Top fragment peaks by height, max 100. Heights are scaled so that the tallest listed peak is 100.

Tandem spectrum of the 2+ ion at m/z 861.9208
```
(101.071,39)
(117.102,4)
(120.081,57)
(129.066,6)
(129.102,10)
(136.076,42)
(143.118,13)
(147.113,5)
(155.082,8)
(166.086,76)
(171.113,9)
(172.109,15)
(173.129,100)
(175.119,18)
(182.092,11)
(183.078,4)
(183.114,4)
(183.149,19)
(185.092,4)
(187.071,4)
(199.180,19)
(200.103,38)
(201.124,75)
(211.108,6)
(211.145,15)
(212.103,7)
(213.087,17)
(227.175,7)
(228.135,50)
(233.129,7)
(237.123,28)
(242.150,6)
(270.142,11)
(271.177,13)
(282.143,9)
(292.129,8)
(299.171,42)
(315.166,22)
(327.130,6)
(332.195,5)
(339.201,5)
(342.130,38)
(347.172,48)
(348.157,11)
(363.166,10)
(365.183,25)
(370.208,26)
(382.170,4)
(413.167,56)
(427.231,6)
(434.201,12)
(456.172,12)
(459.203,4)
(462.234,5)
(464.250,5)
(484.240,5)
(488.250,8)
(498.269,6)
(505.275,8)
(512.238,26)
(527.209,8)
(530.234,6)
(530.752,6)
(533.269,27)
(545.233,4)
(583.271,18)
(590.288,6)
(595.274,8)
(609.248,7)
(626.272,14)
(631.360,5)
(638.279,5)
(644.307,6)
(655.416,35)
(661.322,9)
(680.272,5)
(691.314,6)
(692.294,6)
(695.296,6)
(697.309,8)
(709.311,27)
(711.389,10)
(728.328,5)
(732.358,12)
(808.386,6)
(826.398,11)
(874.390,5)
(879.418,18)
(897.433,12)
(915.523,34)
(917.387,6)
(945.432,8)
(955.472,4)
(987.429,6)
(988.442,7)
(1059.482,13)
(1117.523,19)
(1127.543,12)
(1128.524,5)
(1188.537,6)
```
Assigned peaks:
166.086 → y1+ +F
237.123 → y2+ +A
365.183 → y3+ +Q
464.250 → y4+ +V
201.124 → b2+ +SI
315.166 → b3+ +N
826.398 → b8+
897.433 → b9+ +A
1117.523 → b11+ +YG
347.172 → y3-H2O+
348.157 → y3-NH3+
183.114 → b2-H2O+
638.279 → b6-H2O+
709.311 → b7-H2O+
808.386 → b8-H2O+
879.418 → b9-H2O+
173.129 → a2+
200.103 → int. GAA
242.150 → int. AVA
292.129 → int. AYG
299.171 → int. AVQ
327.130 → int. NPD
342.130 → int. PDE
363.166 → int. AYGA
370.208 → int. AAVQ
413.167 → int. PDEA
456.172 → int. NPDE
512.238 → int. PDEAV
583.271 → int. PDEAVA
101.071 → Q immonium
120.081 → F immonium
136.076 → Y immonium
Match: SINPDEAVAYGAAVQAF
Chance of being right: 0.99
Chemical formula: C77H115N19O26; Theoretical neutral mass: 1721.8261 Da; Precursor error: +0.6 ppm; Cleavages seen: 9 of 16; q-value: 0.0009; Order not fixed by the main ion series: S1-I2, P4-V8, Y10-G11

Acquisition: The biological source of the sample is Trypanosoma brucei. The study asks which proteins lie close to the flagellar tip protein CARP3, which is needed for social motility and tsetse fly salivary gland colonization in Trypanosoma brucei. Experimental condition: material: cells; time: bloodstream form. Protease for the digest: trypsin. The mass spectrometer was Q Exactive. Processing: isotope clusters collapsed and converted to charge 1; other peaks left as measured.